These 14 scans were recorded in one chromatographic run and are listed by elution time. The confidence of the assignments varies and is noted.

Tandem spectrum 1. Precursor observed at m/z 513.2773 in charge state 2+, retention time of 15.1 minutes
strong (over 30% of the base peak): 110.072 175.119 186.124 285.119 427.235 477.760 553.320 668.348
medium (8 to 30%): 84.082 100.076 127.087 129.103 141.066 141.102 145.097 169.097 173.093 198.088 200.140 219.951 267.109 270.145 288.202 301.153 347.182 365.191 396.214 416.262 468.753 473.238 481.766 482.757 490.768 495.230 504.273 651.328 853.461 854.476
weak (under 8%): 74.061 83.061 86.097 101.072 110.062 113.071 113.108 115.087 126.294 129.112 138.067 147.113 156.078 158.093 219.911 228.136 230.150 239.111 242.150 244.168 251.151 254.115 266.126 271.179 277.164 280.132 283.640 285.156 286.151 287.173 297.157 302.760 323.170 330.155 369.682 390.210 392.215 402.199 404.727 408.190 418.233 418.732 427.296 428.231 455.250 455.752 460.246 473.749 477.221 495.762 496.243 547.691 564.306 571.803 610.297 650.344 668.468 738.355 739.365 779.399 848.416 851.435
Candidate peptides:
- ATK[+57.0215]DHQIR (medium, 75%)
Precursor neutral mass: 1024.540 Da
Fragment assignments: y1 at 175.119; y2 at 288.202; y3 at 416.262; y4 at 553.320; y4^2+ at 277.164; y5 at 668.348; y6 at 853.461; y6^2+ at 427.235; y7^2+ at 477.760; b2 at 173.093; b4 at 473.238; b5 at 610.297; b6 at 738.355; b6^2+ at 369.682; b7 at 851.435; y1-NH3 at 158.093; y2-NH3 at 271.179; y5-H2O at 650.344; y5-NH3 at 651.328; y6-H2O^2+ at 418.233; y7-H2O^2+ at 468.753; a2 at 145.097; prec-H2O^2+ at 504.273; int(QI) at 242.150; int(HQ) at 266.126; int(TK[+57.0215]) at 287.173; int(K[+57.0215]D) at 301.153; int(TK[+57.0215]D) at 402.199; imm T at 74.061; imm L/I at 86.097; imm Q at 101.072; imm H at 110.072; imm R at 129.112; y6-H2O^2+ M+1 at 418.732

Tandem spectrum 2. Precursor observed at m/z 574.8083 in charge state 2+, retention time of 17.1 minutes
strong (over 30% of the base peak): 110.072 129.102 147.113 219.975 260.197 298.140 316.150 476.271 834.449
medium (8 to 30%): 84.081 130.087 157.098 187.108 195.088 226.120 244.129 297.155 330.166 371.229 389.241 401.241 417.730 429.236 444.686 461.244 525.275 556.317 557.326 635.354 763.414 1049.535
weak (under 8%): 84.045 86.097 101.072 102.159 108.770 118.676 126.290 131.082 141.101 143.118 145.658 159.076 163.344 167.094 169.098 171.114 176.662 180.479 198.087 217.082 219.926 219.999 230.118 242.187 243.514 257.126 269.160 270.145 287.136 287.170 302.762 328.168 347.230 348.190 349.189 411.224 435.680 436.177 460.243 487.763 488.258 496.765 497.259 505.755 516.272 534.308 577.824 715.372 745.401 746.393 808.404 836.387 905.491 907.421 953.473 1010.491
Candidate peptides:
- VGSAAQTK[+57.0215]AMK (medium, 75%)
Precursor neutral mass: 1147.602 Da
Fragment assignments: y1 at 147.113; y3 at 349.189; y4 at 534.308; y5 at 635.354; y6 at 763.414; y7 at 834.449; y7^2+ at 417.730; y8 at 905.491; y9^2+ at 496.765; y10 at 1049.535; y10^2+ at 525.275; b2 at 157.098; b3 at 244.129; y1-NH3 at 130.087; y6-H2O at 745.401; y6-NH3 at 746.393; y9-H2O^2+ at 487.763; y10-H2O^2+ at 516.272; b3-H2O at 226.120; b4-H2O at 297.155; a2 at 129.102; int(GSAA) at 287.136; imm Q-NH3 at 84.045; imm K-NH3 at 84.081; imm Q at 101.072

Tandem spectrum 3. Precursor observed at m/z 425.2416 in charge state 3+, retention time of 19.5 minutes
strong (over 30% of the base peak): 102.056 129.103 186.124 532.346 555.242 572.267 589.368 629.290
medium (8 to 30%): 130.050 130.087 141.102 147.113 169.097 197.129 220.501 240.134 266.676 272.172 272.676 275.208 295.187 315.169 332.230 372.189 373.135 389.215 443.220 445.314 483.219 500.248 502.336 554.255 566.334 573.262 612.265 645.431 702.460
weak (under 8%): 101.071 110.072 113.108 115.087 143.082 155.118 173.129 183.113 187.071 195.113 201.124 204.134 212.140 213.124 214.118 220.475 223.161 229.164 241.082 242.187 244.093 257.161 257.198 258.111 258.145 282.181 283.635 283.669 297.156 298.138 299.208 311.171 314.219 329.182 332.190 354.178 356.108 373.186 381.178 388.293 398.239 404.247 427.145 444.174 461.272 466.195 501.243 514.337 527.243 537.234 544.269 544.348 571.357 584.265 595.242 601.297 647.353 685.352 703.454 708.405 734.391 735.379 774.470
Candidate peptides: none found
Precursor neutral mass: 1272.703 Da

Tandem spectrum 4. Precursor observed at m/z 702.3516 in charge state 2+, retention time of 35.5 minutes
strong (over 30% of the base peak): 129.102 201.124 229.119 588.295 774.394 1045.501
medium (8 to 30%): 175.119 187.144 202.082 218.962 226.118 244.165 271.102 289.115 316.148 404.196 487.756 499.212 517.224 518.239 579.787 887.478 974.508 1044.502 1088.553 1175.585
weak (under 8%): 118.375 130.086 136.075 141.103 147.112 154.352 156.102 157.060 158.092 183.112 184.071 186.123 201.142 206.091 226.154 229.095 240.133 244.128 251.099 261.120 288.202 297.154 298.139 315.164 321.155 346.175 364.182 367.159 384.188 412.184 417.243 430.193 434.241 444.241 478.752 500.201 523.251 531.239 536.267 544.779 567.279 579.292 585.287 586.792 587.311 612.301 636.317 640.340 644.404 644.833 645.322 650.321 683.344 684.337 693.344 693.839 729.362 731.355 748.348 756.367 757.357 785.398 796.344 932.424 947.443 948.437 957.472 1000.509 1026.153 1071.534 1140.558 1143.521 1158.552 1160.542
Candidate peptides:
- DISNSIAK[+57.0215]NC[+57.0215]PK (medium, 75%)
Precursor neutral mass: 1402.689 Da
Fragment assignments: y1 at 147.112; y2 at 244.165; y3 at 404.196; y4 at 518.239; y6 at 774.394; y7 at 887.478; y7^2+ at 444.241; y8 at 974.508; y8^2+ at 487.756; y9 at 1088.553; y9^2+ at 544.779; y10 at 1175.585; y10^2+ at 588.295; y11^2+ at 644.833; b2 at 229.119; b3 at 316.148; b4 at 430.193; b5 at 517.224; b9 at 1000.509; b10 at 1160.542; y1-H2O at 129.102; y1-NH3 at 130.086; y2-H2O at 226.154; y6-NH3 at 757.357; y8-NH3 at 957.472; y8-H2O^2+ at 478.752; y9-NH3 at 1071.534; y9-NH3^2+ at 536.267; y10-NH3 at 1158.552; y10-H2O^2+ at 579.292; y10-NH3^2+ at 579.787; y11-NH3^2+ at 636.317; b3-H2O at 298.139; b4-H2O at 412.184; b5-H2O at 499.212; b5-NH3 at 500.201; b6-H2O at 612.301; b7-H2O at 683.344; b10-NH3 at 1143.521; a2 at 201.124; prec-H2O^2+ at 693.344; prec-NH3^2+ at 693.839; int(SN-H2O) at 184.071; int(SN) at 202.082; int(SNS-H2O) at 271.102; int(SNS) at 289.115; int(ISN-H2O) at 297.154; int(ISN) at 315.164

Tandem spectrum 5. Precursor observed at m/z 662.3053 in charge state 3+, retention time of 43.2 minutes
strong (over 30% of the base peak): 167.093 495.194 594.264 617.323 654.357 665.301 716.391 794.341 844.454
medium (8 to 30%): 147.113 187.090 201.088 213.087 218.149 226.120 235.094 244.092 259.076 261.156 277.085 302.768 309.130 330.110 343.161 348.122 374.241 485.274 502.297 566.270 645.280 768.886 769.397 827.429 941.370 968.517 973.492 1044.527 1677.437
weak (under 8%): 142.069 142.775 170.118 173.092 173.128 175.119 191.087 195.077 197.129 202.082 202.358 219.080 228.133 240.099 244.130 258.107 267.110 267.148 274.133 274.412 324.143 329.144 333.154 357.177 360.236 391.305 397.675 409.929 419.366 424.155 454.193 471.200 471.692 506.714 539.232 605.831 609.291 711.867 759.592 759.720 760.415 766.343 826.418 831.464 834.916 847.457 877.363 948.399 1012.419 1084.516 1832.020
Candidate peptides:
- H[+57.0215]NDAVAEM[+15.9949]AEQVDQLNK (medium, 65%)
- [+57.0215]-HNDAVAEM[+15.9949]AEQVDQLNK (very low, 10%)
The peaks do not settle the modification site.
Precursor neutral mass: 1983.894 Da
Fragment assignments (first sequence): y1 at 147.113; y2 at 261.156; y3 at 374.241; y4 at 502.297; y5 at 617.323; y6 at 716.391; y7 at 844.454; y8 at 973.492; y9 at 1044.527; b2 at 309.130; b3 at 424.155; b4 at 495.194; b5 at 594.264; b6 at 665.301; b6^2+ at 333.154; b7 at 794.341; b7^2+ at 397.675; b8 at 941.370; b8^2+ at 471.200; b9 at 1012.419; b9^2+ at 506.714; y2-NH3 at 244.130; y4-NH3 at 485.274; y7-NH3 at 827.429; b6-H2O^2+ at 324.143; a1 at 167.093; a5 at 566.270; a7 at 766.343; int(AE-CO) at 173.092; int(M[+15.9949]A-CO) at 191.087; int(AE) at 201.088; int(M[+15.9949]A) at 219.080; int(QV) at 228.133; int(EQ-H2O) at 240.099; int(DQ) at 244.092; int(EQ) at 258.107; int(EM[+15.9949]-H2O) at 259.076; int(EM[+15.9949]) at 277.085; int(AEQ) at 329.144; int(AEM[+15.9949]-H2O) at 330.110; int(QVD) at 343.161; int(AEM[+15.9949]) at 348.122; int(EQV) at 357.177

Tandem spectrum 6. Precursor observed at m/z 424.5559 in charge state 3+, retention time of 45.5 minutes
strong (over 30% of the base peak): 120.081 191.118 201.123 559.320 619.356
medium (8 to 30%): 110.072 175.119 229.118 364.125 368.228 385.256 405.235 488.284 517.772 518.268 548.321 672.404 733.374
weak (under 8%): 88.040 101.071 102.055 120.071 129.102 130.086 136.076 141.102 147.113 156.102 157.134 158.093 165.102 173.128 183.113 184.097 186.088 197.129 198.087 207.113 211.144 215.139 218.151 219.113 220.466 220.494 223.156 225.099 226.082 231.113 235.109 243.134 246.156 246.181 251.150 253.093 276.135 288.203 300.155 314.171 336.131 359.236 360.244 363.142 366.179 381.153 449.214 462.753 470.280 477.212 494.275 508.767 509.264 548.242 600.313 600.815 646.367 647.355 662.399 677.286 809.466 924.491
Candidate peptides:
- AFQDHLAEIAR via the M+1 peak (high, 99%)
Matched intensity: 45%
Bond coverage: 9 of 10
Precursor neutral mass: 1270.646 Da (M+1 peak)
Order taken from the database: E8-I9
Fragment assignments: y1 at 175.119; y2 at 246.156; y4 at 488.284; y5 at 559.320; y6 at 672.404; y7 at 809.466; y7^2+ at 405.235; y8 at 924.491; y8^2+ at 462.753; y10^2+ at 600.313; b2 at 219.113; y1-NH3 at 158.093; y9-H2O^2+ at 517.772; y9-NH3^2+ at 518.268; a2 at 191.118; int(EI-CO) at 215.139; int(HL-CO) at 223.156; int(DH-CO) at 225.099; int(EI) at 243.134; int(HL) at 251.150; int(DH) at 253.093; int(FQ) at 276.135; int(LAE) at 314.171; int(DHL) at 366.179; int(QDH) at 381.153; imm D at 88.040; imm Q at 101.071; imm E at 102.055; imm H at 110.072; imm F at 120.081; y10^2+ M+1 at 600.815

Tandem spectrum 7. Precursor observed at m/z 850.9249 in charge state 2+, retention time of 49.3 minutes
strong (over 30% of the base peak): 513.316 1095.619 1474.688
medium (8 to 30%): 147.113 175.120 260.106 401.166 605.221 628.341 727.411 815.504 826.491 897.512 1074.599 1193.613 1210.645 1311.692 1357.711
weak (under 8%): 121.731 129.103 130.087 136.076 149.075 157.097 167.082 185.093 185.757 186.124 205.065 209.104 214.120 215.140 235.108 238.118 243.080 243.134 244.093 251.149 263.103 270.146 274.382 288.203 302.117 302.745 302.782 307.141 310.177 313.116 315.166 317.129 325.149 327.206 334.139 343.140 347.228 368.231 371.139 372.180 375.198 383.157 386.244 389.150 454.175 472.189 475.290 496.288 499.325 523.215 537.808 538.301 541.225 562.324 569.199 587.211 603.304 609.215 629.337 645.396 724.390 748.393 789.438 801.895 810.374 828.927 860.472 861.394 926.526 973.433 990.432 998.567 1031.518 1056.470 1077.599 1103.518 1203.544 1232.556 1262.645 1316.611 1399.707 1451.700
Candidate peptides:
- M[+15.9949]GPSTDPTAVVDPQLR via the M+1 peak (high, 99%)
Matched intensity: 51%
Bond coverage: 12 of 15
Precursor neutral mass: 1699.835 Da (M+1 peak)
Order taken from the database: M1-G2, A9-V10, P13-Q14
Fragment assignments: y1 at 175.120; y2 at 288.203; y4 at 513.316; y5 at 628.341; y6 at 727.411; y8 at 897.512; y9 at 998.567; y10 at 1095.619; y11 at 1210.645; y12 at 1311.692; y14^2+ at 748.393; b2 at 205.065; b3 at 302.117; b4 at 389.150; b6 at 605.221; b10 at 973.433; y4-NH3 at 496.288; y10-H2O at 1077.599; y11-NH3 at 1193.613; b3-CH4SO at 238.118; b4-CH4SO at 325.149; b4-H2O at 371.139; b5-H2O at 472.189; b6-CH4SO at 541.225; b6-H2O at 587.211; int(PS-CO) at 157.097; int(PS-H2O) at 167.082; int(PS) at 185.093; int(PTA) at 270.146; int(PSTD) at 401.166

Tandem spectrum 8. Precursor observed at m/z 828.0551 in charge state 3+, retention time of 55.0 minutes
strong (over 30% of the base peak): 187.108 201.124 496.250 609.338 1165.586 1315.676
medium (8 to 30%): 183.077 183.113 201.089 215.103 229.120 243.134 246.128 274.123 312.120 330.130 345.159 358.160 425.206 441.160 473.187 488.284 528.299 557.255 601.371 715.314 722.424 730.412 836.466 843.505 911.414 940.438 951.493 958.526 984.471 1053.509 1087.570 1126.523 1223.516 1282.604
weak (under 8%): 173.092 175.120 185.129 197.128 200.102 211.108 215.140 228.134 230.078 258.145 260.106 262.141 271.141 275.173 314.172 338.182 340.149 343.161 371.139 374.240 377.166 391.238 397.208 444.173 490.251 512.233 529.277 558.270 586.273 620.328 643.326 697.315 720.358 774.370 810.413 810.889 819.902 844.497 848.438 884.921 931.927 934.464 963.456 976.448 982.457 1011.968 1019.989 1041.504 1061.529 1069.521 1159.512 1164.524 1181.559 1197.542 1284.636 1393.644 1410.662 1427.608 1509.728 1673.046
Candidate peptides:
- EAEIAAQMQVQTQAAHMDHMLK via the M+1 peak (fairly high, 85%)
Matched intensity: 23%
Bond coverage: 16 of 21
Precursor neutral mass: 2481.143 Da (M+1 peak)
Order taken from the database: E1-A2, A6-Q7, M8-Q9, M20-K22
Fragment assignments: y3 at 391.238; y4 at 528.299; y5 at 643.326; y6 at 774.370; y7 at 911.414; y8 at 982.457; y9 at 1053.509; y10 at 1181.559; y11 at 1282.604; y12 at 1410.662; y13 at 1509.728; y15^2+ at 884.921; y17^2+ at 984.471; y18^2+ at 1019.989; b2 at 201.089; b3 at 330.130; y10-NH3 at 1164.524; y12-NH3 at 1393.644; y12-NH3^2+ at 697.315; y14-NH3^2+ at 810.889; y16-NH3^2+ at 940.438; b2-H2O at 183.077; b3-H2O at 312.120; b4-H2O at 425.206; b5-H2O at 496.250; b21-NH3^2+ at 1159.512; a2 at 173.092; int(AAQ) at 271.141; int(AEI) at 314.172

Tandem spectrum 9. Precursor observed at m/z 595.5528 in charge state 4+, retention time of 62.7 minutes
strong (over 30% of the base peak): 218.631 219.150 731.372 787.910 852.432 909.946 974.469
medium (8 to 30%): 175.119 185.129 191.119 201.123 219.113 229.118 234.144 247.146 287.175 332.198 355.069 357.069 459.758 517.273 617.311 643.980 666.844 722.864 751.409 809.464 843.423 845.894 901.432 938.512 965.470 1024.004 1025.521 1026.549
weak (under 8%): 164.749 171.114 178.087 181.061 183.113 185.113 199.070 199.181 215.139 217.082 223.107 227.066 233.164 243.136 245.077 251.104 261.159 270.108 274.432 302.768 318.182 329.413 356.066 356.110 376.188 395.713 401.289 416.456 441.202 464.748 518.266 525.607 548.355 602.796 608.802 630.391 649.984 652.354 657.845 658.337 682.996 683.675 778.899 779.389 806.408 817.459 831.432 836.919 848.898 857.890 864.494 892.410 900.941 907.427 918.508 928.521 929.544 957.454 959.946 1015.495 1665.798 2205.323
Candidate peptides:
- LAFVEDELEVAEDRVRSGESK via the M+1 peak (high, 99%)
Matched intensity: 70%
Bond coverage: 12 of 20
Precursor neutral mass: 2378.182 Da (M+1 peak)
Order taken from the database: L1-A2, A11-E12, R14-E19, S20-K21
Fragment assignments: y2 at 234.144; y8 at 918.508; y8^2+ at 459.758; y9^2+ at 517.273; y11^2+ at 617.311; y12^2+ at 666.844; y13^2+ at 731.372; y14^2+ at 787.910; y14^3+ at 525.607; y15^2+ at 852.432; y16^2+ at 909.946; y17^2+ at 974.469; y17^3+ at 649.984; y18^2+ at 1024.004; y18^3+ at 682.996; b2 at 185.129; b3 at 332.198; y11-NH3^2+ at 608.802; y12-H2O^2+ at 657.845; y12-NH3^2+ at 658.337; y13-NH3^2+ at 722.864; y14-H2O^2+ at 778.899; y14-NH3^2+ at 779.389; y15-H2O^2+ at 843.423; y16-H2O^2+ at 900.941; y16-NH3^2+ at 901.432; y17-H2O^2+ at 965.470; y18-NH3^2+ at 1015.495; int(VA) at 171.114; int(AF-CO) at 191.119; int(ES-H2O) at 199.070; int(VE-CO) at 201.123; int(EL-CO) at 215.139; int(ES) at 217.082; int(AF) at 219.113; int(FV-CO) at 219.150; int(ED-H2O) at 227.066; int(VE) at 229.118; int(EL) at 243.136; int(ED) at 245.077; int(FV) at 247.146; int(AFV) at 318.182; int(FVE) at 376.188

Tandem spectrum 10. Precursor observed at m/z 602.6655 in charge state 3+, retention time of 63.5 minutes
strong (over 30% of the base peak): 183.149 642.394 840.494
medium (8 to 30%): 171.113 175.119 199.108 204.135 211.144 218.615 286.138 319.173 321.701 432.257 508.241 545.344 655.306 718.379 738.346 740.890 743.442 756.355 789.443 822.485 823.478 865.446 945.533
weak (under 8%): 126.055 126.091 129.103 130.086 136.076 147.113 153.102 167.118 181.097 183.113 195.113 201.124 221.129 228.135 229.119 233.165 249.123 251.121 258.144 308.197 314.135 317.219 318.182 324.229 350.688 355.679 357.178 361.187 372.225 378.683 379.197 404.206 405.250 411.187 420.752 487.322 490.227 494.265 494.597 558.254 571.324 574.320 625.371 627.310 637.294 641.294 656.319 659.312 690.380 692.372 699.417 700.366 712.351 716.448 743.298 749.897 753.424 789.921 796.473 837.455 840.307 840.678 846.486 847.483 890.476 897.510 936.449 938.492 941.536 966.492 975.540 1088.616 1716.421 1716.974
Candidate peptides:
- PLPPPSEFTPTPLLGSR (high, 99%)
Matched intensity: 66%
Bond coverage: 12 of 16
Precursor neutral mass: 1804.975 Da
Order taken from the database: P1-L2, P5-E7, G15-S16
Fragment assignments: y1 at 175.119; y3 at 319.173; y4 at 432.257; y5 at 545.344; y6 at 642.394; y6^2+ at 321.701; y7 at 743.442; y7^2+ at 372.225; y8 at 840.494; y8^2+ at 420.752; y9 at 941.536; y10 at 1088.616; y14^2+ at 749.897; b2 at 211.144; b3 at 308.197; b4 at 405.250; b7 at 718.379; b8 at 865.446; b9 at 966.492; y6-NH3 at 625.371; y8-H2O at 822.485; y13-H2O^2+ at 692.372; y14-H2O^2+ at 740.890; b6-H2O at 571.324; b7-H2O at 700.366; a2 at 183.149; a7 at 690.380; a8 at 837.455; int(PP-CO) at 167.118; int(LG) at 171.113; int(TP-H2O) at 181.097; int(PP) at 195.113; int(TP) at 199.108; int(FT-CO) at 221.129; int(FT) at 249.123; int(LGS) at 258.144; int(PSE) at 314.135; int(PLL) at 324.229; int(PPPS) at 379.197; int(PPSE) at 411.187; int(PPPSE) at 508.241; int(PPSEF) at 558.254; int(PPPSEF) at 655.306

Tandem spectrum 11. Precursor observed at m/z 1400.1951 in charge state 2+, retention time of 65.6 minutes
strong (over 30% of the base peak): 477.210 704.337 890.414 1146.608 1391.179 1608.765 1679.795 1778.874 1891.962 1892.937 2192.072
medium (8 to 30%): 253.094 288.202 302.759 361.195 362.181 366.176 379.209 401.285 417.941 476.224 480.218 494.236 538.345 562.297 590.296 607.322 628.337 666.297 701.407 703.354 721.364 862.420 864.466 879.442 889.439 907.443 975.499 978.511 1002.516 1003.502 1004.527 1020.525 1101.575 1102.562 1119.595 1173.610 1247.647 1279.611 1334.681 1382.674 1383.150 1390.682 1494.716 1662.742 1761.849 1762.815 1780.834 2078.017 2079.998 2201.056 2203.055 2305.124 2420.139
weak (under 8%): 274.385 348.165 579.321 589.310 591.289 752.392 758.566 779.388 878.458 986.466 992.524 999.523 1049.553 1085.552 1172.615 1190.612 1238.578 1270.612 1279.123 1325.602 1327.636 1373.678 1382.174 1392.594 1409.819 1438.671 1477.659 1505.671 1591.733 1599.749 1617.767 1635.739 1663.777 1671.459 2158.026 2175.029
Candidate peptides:
- QLHDINWIVANC[+57.0215]STPANYYHILR via the M+1 peak (high, 99%)
Matched intensity: 78%
Bond coverage: 20 of 22
Precursor neutral mass: 2798.376 Da (M+1 peak)
Order taken from the database: Q1-L2, L22-R23
Fragment assignments: y2 at 288.202; y3 at 401.285; y4 at 538.345; y5 at 701.407; y6 at 864.466; y7 at 978.511; y8 at 1049.553; y9 at 1146.608; y10 at 1247.647; y11 at 1334.681; y12 at 1494.716; y13 at 1608.765; y14 at 1679.795; y15 at 1778.874; y16 at 1891.962; y17 at 2078.017; y18 at 2192.072; y19 at 2305.124; y20 at 2420.139; y21^2+ at 1279.123; b3 at 379.209; b4 at 494.236; b5 at 607.322; b6 at 721.364; b7 at 907.443; b8 at 1020.525; b9 at 1119.595; b10 at 1190.612; y13-NH3 at 1591.733; y14-NH3 at 1662.742; y15-NH3 at 1761.849; y18-NH3 at 2175.029; y21-NH3^2+ at 1270.612; b3-H2O at 361.195; b3-NH3 at 362.181; b4-H2O at 476.224; b4-NH3 at 477.210; b5-H2O at 589.310; b5-NH3 at 590.296; b6-H2O at 703.354; b6-NH3 at 704.337; b7-H2O at 889.439; b7-NH3 at 890.414; b8-H2O at 1002.516; b8-NH3 at 1003.502; b9-H2O at 1101.575; b9-NH3 at 1102.562; b10-H2O at 1172.615; b10-NH3 at 1173.610; b14-NH3 at 1635.739; b18-H2O at 2079.998; a5 at 579.321; a7 at 879.442; a8 at 992.524; prec-H2O^2+ at 1390.682; prec-NH3^2+ at 1391.179; int(HD) at 253.094; int(LHD) at 366.176; int(HDIN) at 480.218

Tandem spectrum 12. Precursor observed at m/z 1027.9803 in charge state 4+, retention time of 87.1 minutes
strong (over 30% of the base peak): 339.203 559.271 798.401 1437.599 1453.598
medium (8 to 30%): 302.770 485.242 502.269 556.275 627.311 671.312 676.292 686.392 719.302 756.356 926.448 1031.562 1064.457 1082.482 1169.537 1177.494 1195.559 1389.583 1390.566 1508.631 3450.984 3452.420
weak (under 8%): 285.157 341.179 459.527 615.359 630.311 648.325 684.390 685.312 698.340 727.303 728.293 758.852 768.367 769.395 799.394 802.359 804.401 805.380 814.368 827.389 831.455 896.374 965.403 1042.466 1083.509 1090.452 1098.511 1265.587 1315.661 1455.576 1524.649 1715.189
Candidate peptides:
- LTDSGAMGYSVIVSATASDAAP[+15.9949]LQYLAPYSGC[+57.0215]AMGEYFR via the M+2 peak (fairly high, 90%)
Matched intensity: 35%
Bond coverage: 11 of 38
Precursor neutral mass: 4107.892 Da (M+2 peak)
Order taken from the database: L1-M7, G8-Y9, S10-V11, V13-L26, P28-Y29, G31-A33, G35-E36, Y37-R39
Fragment assignments: y3 at 485.242; y5 at 671.312; y6 at 802.359; y9 at 1090.452; y10 at 1177.494; y12 at 1437.599; y12^2+ at 719.302; y13 at 1508.631; b7 at 676.292; b9 at 896.374; b11 at 1082.482; b12 at 1195.559; b10-H2O at 965.403; b11-H2O at 1064.457

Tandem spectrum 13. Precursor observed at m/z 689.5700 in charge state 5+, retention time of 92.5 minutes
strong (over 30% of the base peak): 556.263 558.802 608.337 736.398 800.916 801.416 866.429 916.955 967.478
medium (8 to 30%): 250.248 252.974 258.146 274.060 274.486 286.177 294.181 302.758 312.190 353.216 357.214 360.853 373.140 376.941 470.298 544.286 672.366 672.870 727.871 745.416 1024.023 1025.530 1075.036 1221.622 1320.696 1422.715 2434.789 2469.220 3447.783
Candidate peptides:
- VLTGVPTLEDLGVTLTTMEQQVPWELRPYR via the M+2 peak (fairly high, 90%)
Matched intensity: 66%
Bond coverage: 10 of 29
Precursor neutral mass: 3442.814 Da (M+2 peak)
Order taken from the database: V1-V5, P6-T14, P23-R30
Fragment assignments: y8^2+ at 558.802; y9^2+ at 608.337; y10^2+ at 672.366; y11^2+ at 736.398; y12^2+ at 800.916; y13^2+ at 866.429; y14^2+ at 916.955; y15^2+ at 967.478; y16^2+ at 1024.023; b5 at 470.298; y11-NH3^2+ at 727.871; b4-H2O at 353.216; int(TGV) at 258.146; int(PTL-H2O) at 294.181; int(PTL) at 312.190; int(PTLED) at 556.263; y10^2+ M+1 at 672.870; y12^2+ M+1 at 801.416

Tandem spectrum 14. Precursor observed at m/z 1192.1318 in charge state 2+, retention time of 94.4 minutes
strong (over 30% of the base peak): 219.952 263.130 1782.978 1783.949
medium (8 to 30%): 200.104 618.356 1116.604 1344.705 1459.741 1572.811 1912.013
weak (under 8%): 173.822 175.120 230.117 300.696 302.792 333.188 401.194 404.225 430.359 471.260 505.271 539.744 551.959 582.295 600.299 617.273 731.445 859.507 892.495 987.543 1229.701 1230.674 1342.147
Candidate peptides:
- AQTGLEPLLDDIEQQILTATGR via the M+1 peak (high, 99%)
Matched intensity: 51%
Bond coverage: 16 of 21
Precursor neutral mass: 2382.249 Da (M+1 peak)
Order taken from the database: A1-Q2, T3-L5, P7-L8, T20-G21
Fragment assignments: y1 at 175.120; y3 at 333.188; y4 at 404.225; y5 at 505.271; y6 at 618.356; y7 at 731.445; y8 at 859.507; y9 at 987.543; y10 at 1116.604; y11 at 1229.701; y12 at 1344.705; y13 at 1459.741; y14 at 1572.811; y16 at 1782.978; y17 at 1912.013; b2 at 200.104; b5 at 471.260; b6 at 600.299; b6-H2O at 582.295

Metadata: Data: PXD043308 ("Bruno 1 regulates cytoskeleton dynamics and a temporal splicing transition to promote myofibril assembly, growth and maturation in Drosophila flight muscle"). Sample source (organism): Drosophila melanogaster. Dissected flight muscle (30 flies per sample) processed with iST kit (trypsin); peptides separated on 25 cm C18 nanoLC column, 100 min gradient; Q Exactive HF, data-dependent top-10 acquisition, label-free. Recorded for this sample: material: flight muscle. The enzyme used for digestion was trypsin. The peptide ions were fragmented by HCD; the mass spectrometer was Q Exactive HF.